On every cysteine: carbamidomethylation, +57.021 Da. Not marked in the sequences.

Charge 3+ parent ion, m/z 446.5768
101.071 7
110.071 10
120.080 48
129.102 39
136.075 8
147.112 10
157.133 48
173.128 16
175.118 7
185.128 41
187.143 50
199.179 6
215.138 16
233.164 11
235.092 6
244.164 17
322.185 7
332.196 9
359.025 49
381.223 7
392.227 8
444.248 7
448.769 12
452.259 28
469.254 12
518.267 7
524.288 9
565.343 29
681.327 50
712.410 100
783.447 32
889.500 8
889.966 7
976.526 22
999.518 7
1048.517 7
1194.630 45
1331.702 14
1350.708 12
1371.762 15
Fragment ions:
147.112,y1
381.223,y7++
889.500,b8
976.526,b9
129.102,y1-H2O
101.071,Q immonium
120.080,F immonium
Peptide candidates:
1) TFTVQRGVSTNK: 90%
Formula: C57H96N18O19; Error: -1.0 ppm; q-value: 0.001; Source protein: Desmoglein-3 (Dsg3, O35902); Protein positions: 389-400

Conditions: The study's record names Homo sapiens and Mus musculus. Sample conditions: method: HCD, Orbitrap MS/MS peak list (MaxQuant). Digestion enzyme: trypsin. The peak lists were processed by MaxQuant, which moves fragments of known charge to their 1+ m/z.